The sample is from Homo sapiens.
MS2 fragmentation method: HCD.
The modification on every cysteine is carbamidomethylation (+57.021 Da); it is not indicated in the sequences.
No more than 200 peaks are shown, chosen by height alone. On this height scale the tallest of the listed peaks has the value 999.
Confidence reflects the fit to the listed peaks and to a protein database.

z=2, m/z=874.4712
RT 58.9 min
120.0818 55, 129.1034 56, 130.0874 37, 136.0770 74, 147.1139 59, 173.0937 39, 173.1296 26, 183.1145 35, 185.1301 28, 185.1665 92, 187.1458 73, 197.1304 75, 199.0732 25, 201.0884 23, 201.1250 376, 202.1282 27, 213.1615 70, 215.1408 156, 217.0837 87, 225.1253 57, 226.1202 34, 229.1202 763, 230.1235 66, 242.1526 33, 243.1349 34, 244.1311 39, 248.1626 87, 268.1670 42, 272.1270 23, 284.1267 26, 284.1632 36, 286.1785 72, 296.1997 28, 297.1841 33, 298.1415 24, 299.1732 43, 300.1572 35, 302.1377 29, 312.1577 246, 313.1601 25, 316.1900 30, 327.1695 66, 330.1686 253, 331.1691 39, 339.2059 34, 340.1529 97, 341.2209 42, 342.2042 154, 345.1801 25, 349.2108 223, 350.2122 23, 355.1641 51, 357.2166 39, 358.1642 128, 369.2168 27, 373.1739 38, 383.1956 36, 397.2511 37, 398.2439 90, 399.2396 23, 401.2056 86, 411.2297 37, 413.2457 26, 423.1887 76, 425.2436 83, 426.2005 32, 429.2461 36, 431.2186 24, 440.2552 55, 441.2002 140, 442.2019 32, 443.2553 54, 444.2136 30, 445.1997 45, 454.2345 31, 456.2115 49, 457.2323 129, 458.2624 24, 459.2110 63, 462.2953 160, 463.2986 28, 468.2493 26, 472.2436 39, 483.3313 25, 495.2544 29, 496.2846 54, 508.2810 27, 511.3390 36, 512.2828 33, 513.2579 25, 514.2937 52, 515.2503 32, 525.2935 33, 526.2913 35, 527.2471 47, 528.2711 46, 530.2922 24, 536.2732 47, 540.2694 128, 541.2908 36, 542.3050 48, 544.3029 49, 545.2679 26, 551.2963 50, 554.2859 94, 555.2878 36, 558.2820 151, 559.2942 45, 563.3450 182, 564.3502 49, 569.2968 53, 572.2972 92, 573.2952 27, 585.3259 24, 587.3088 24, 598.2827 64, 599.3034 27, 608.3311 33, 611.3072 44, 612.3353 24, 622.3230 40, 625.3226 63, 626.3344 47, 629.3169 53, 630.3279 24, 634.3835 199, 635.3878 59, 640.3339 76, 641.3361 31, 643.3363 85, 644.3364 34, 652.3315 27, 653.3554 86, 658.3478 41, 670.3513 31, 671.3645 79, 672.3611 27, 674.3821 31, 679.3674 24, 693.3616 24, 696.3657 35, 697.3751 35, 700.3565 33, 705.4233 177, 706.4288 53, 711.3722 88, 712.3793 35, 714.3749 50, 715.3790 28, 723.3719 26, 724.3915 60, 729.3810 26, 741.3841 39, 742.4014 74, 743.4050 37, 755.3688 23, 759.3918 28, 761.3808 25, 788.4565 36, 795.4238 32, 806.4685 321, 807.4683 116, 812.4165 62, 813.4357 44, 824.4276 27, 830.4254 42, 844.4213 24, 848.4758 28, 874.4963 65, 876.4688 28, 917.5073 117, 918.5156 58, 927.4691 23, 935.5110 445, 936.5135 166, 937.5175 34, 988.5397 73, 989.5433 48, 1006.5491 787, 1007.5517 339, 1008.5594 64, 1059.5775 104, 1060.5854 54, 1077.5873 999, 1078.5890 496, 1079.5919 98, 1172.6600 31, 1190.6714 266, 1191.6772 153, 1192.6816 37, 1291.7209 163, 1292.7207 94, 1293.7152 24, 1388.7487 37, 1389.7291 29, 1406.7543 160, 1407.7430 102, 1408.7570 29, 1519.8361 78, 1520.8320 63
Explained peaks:
129.1034 y1-H2O
130.0874 y1-NH3
147.1139 y1
173.0937 internal TA
185.1301 internal LA
187.1458 internal TL-CO
197.1304 internal TL-H2O
199.0732 internal DT-H2O
201.0884 internal AE
201.1250 a2
202.1282 a2 isotope
215.1408 internal TL
217.0837 internal DT
225.1253 internal EL-H2O
226.1202 internal TAA-H2O
229.1202 b2
230.1235 b2 isotope
243.1349 internal EL
244.1311 internal TAA
248.1626 y2
268.1670 internal TLA-H2O
272.1270 internal AAE
284.1267 internal AET-H2O
286.1785 internal TLA
302.1377 internal AET
312.1577 internal LDT-H2O
313.1601 internal LDT-H2O isotope
316.1900 internal TLT
330.1686 internal LDT
331.1691 internal LDT isotope
340.1529 internal ELD-H2O
342.2042 b3
345.1801 internal TAAT
349.2108 y3
350.2122 y3 isotope
357.2166 internal TLAA
358.1642 internal ELD
373.1739 internal AAET
401.2056 internal DTLA
443.2553 internal LDTL
457.2323 b4
459.2110 internal ELDT
462.2953 y4
463.2986 y4 isotope
530.2922 y11-H2O++
540.2694 b5-H2O
558.2820 b5
563.3450 y5
564.3502 y5 isotope
634.3835 y6
635.3878 y6 isotope
653.3554 b6-H2O
671.3645 b6
705.4233 y7
706.4288 y7 isotope
724.3915 b7-H2O
742.4014 b7
743.4050 b7 isotope
788.4565 y8-H2O
795.4238 b8-H2O
806.4685 y8
807.4683 y8 isotope
813.4357 b8
917.5073 y9-H2O
918.5156 y9-H2O isotope
935.5110 y9
936.5135 y9 isotope
937.5175 y9 2nd isotope
988.5397 y10-H2O
989.5433 y10-H2O isotope
1006.5491 y10
1007.5517 y10 isotope
1008.5594 y10 2nd isotope
1059.5775 y11-H2O
1060.5854 y11-H2O isotope
1077.5873 y11
1078.5890 y11 isotope
1079.5919 y11 2nd isotope
1172.6600 y12-H2O
1190.6714 y12
1191.6772 y12 isotope
1192.6816 y12 2nd isotope
1291.7209 y13
1292.7207 y13 isotope
1293.7152 y13 2nd isotope
1388.7487 y14-H2O
1389.7291 y14-NH3
1406.7543 y14
1519.8361 y15
1520.8320 y15 isotope
Best match: VELDTLAAETAATLTTK
Match probability: 90%
Calculated mass: 1746.9251 Da; Error: +1.6 ppm; Intensity explained: 70%; Measured neutral mass: 1746.928 Da